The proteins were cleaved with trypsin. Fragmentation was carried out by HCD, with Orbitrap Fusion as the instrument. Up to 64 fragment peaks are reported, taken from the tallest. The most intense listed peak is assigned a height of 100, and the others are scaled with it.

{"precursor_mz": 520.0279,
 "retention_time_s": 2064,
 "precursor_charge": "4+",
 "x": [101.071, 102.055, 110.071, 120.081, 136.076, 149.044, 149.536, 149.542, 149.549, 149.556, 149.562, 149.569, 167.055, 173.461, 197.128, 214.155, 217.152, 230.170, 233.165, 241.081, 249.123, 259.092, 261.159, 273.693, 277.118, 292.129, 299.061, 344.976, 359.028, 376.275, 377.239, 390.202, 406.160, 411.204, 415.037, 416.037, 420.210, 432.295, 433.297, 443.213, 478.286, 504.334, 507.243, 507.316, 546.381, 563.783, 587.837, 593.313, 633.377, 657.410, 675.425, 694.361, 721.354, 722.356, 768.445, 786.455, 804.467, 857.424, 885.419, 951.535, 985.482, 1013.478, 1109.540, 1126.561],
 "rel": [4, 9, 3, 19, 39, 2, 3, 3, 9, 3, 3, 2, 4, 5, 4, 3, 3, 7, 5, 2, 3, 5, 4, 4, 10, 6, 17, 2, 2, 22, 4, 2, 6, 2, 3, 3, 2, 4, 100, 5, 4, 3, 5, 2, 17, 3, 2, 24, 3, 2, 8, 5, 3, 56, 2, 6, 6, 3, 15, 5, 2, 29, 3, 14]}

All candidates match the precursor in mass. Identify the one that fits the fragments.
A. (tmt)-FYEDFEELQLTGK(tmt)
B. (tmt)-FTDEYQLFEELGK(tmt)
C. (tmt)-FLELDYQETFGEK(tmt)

Option B: (tmt)-FTDEYQLFEELGK(tmt).

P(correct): 99%
Peak annotations:
ion	m/z
y1	376.275
y2	433.297
y2++	217.152
y3	546.381
y3++	273.693
y4	675.425
y5	804.467
y6	951.535
b1	377.239
b2	478.286
b3	593.313
b4	722.356
b5	885.419
b6	1013.478
b7	1126.561
y4-H2O	657.410
y5-H2O	786.455
y8-H2O++	587.837
b7-NH3	1109.540
a4	694.361
a5	857.424
a6	985.482
int. LF-CO	233.165
int. EE-H2O	241.081
int. FE-CO	249.123
int. EE	259.092
int. LF	261.159
int. FE	277.118
int. YQ	292.129
int. LFE	390.202
int. FEE	406.160
imm Q	101.071
imm E	102.055
imm F	120.081
imm Y	136.076
tag ion	230.170